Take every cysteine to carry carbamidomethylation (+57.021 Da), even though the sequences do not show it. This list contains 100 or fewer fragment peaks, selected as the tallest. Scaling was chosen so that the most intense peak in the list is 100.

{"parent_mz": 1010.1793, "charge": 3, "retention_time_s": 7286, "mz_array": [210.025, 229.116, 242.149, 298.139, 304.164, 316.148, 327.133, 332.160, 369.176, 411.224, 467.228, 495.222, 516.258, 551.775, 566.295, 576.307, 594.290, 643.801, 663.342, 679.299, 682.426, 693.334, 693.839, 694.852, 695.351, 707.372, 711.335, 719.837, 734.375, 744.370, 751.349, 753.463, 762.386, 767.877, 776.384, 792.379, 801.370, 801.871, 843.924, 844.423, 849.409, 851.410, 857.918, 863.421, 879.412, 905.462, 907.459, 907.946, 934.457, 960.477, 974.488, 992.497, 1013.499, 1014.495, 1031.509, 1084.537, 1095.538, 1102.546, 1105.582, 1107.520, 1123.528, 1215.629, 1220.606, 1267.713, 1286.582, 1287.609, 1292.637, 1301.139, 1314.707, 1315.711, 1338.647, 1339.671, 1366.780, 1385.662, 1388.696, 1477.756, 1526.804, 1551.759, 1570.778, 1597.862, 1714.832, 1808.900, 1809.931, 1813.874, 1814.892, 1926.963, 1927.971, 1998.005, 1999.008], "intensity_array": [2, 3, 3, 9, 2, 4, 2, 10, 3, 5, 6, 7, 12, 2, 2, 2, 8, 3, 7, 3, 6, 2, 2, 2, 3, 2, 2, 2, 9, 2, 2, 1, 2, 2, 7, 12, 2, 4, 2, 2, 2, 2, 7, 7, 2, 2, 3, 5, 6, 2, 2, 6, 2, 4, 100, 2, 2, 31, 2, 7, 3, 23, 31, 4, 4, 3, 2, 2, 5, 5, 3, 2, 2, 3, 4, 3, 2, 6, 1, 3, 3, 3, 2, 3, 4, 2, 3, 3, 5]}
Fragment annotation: 576.31 (y5); 663.34 (y6); 734.38 (y7); 863.42 (y8); 934.46 (y9); 1031.51 (y10); 516.26 (y10^2+); 1102.55 (y11); 551.78 (y11^2+); 1215.63 (y12); 1314.71 (y13); 1477.76 (y14); 1808.90 (y17); 229.12 (b2); 316.15 (b3); 1107.52 (b10); 1220.61 (b11); 1388.70 (b13); 694.85 (b13^2+); 1551.76 (b14); 776.38 (b14^2+); 1714.83 (b15); 857.92 (b15^2+); 1813.87 (b16); 907.46 (b16^2+); 1926.96 (b17); 1998.01 (b18); 1013.50 (y10-18); 1014.50 (y10-17); 1084.54 (y11-18); 298.14 (b3-18); 411.22 (b4-18); 767.88 (b14-17^2+); 849.41 (b15-17^2+); 327.13 (int YY); 332.16 (int PAY); 369.18 (int APAE); 495.22 (int PAYY); 594.29 (int PAYYV); 679.30 (int PNMQHA); 707.37 (int PAYYVI); 695.35 (b13^2+ 13C); 1315.71 (y13 13C); 1814.89 (b16 13C); 1927.97 (b17 13C); 1999.01 (b18 13C)
Best candidate: DISLPNMQHAIPAYYVIAPAEASSNLSR
How sure: 0.99
Elemental formula: C134H210N36O42S
Precursor mass error: +1.2 ppm
Cleavages seen: 15 of 27
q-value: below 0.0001
Protein match: Glutamyl-tRNA(Gln) amidotransferase subunit A (gatA, Q9HVT8)
Residues: 294-321
Measured neutral mass: 3027.516 Da

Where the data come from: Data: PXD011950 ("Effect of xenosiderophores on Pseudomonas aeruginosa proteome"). Source species: Pseudomonas aeruginosa PAO1. Proteins were digested with trypsin. Which instrument? Q Exactive.